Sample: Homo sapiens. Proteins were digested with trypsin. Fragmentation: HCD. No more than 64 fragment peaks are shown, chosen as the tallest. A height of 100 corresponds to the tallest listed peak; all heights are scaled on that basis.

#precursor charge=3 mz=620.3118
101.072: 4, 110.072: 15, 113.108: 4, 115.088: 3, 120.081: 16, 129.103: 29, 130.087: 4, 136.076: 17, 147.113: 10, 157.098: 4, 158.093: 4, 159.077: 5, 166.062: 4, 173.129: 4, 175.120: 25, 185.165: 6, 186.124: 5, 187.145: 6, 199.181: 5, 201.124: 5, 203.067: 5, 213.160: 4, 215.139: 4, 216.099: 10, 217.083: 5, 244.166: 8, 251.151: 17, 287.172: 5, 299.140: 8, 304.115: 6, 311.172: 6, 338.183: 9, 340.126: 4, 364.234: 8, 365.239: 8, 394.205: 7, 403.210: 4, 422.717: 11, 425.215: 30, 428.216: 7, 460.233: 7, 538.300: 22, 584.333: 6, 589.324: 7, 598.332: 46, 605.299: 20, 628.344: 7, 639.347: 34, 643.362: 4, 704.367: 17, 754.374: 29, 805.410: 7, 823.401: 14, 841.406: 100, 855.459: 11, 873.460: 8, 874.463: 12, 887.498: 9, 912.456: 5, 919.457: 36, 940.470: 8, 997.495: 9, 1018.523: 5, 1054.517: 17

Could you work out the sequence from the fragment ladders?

The neutral mass calculated from the precursor m/z 620.3118 and charge 3+ is 1857.914 Da.

y ions in order from the C-terminus, measured from water plus a proton (19.018):
y1 175.120: +156.102 = R
y2 338.183: +163.063 = Y
y3 425.215: +87.032 = S
y4 538.300: +113.085 = L/I
y5 639.347: +101.047 = T
y6 754.374: +115.027 = D
y7 841.406: +87.032 = S
y8 940.470: +99.064 = V
y9 997.495: +57.025 = G
y10 1054.517: +57.022 = G
Difference between MH+ and the last y ion: 804.40 = residues not identified by this step

b series, N-terminal residue first, counted from a proton (1.007):
b(n) 605.299: +604.292 = residues not identified by this step
b(n) 704.367: +99.068 = V
b(n) 805.410: +101.043 = T
b(n) 919.457: +114.047 = a gap consistent with N, or G + G
b(n) 1018.523: +99.066 = V

The steps fix (604.292 Da)VTGGVSDTLSYR, where a mass stands for residues that they leave open. Read L as L or I.

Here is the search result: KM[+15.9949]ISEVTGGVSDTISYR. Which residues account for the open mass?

The gap of 604.292 is KM[+15.9949]ISE, calculated 604.289.
Its calculated mass is 1857.914 Da, and the precursor gives 1857.914.

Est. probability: 99%
Explained peaks: y1 (175.120) | y2 (338.183) | y3 (425.215) | y4 (538.300) | y5 (639.347) | y6 (754.374) | y7 (841.406) | y8 (940.470) | y9 (997.495) | y10 (1054.517) | b5 (605.299) | b6 (704.367) | b7 (805.410) | b7 2+ (403.210) | b9 (919.457) | b9 2+ (460.233) | b10 (1018.523) | y1-NH3 (158.093) | y5-H2O 2+ (311.172) | y7-H2O (823.401) | b7-H2O 2+ (394.205) | b8-H2O 2+ (422.717) | b9-CH4SO (855.459) | int. GV-CO (129.103) | int. GV (157.098) | int. TG (159.077) | int. IS-CO (173.129) | int. TI-CO (187.145) | int. IS (201.124) | int. SD (203.067) | int. TI (215.139) | int. TGG (216.099) | int. SE (217.083) | int. SDT (304.115) | immonium Y (136.076)